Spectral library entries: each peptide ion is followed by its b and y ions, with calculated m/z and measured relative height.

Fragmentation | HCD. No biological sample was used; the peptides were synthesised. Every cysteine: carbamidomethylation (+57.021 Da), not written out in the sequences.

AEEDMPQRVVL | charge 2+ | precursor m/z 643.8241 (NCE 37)
711.451 (100) [y6]
201.087 (55) [b2]
842.492 (34) [y7]
1086.561 (19) [y9]
445.157 (13) [b4]
957.519 (12) [y8]
957.409 (10) [b8]
486.340 (7) [y4]
1056.478 (6) [b9]
330.130 (6) [b3]
614.398 (5) [y5]
231.170 (5) [y2]
132.102 (5) [y1]
356.229 (4) [y6++]
479.208 (4) [b8++]
576.197 (2) [b5]
1155.546 (1) [b10]

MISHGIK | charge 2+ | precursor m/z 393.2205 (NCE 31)
147.113 (100) [y1]
541.309 (83) [y5]
317.218 (62) [y3]
654.393 (38) [y6]

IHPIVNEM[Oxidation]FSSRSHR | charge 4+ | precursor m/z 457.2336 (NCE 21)
438.725 (100) [y7++]
525.928 (57) [y13+++]
512.243 (51) [y8++]
633.786 (47) [y10++]
461.287 (43) [b4]
576.764 (41) [y9++]
251.150 (41) [b2]
365.191 (28) [y6++]
560.355 (22) [b5]
674.398 (15) [b6]
422.860 (15) [y10+++]
384.845 (9) [y9+++]
683.320 (8) [y11++]
337.703 (8) [b6++]
475.742 (7) [b8++]
803.441 (7) [b7]
402.224 (7) [b7++]
341.831 (6) [y8+++]
175.119 (5) [y1]
455.882 (3) [y11+++]
321.675 (3) [y5++]
280.681 (3) [b5++]
348.203 (3) [b3]
592.792 (2) [b10++]
292.819 (2) [y7+++]
950.476 (2) [b8]
739.862 (2) [y12++]
493.577 (1) [y12+++]
636.308 (1) [b11++]
312.178 (1) [y2]

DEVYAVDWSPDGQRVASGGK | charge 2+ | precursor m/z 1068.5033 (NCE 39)
245.077 (100) [b2]
344.145 (56) [b3]
859.474 (49) [y9]
1071.554 (24) [y11]
1158.586 (14) [y12]
1344.666 (12) [y13]
507.209 (10) [b4]
578.246 (8) [b5]
419.225 (6) [y5]
348.188 (6) [y4]
261.156 (6) [y3]
1459.692 (4) [y14]
536.281 (3) [y11++]
147.113 (3) [y1]
674.394 (3) [y7]
204.134 (3) [y2]
518.293 (3) [y6]
974.501 (2) [y10]
677.314 (2) [b6]
579.797 (1) [y12++]
802.453 (1) [y8]

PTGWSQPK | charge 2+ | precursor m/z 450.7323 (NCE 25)
702.357 (100) [y6]
803.405 (84) [y7]
199.108 (45) [b2]
244.166 (38) [y2]
459.256 (16) [y4]
147.113 (16) [y1]
645.336 (13) [y5]
402.206 (7) [y7++]
657.299 (7) [b6]
256.129 (5) [b3]
372.224 (4) [y3]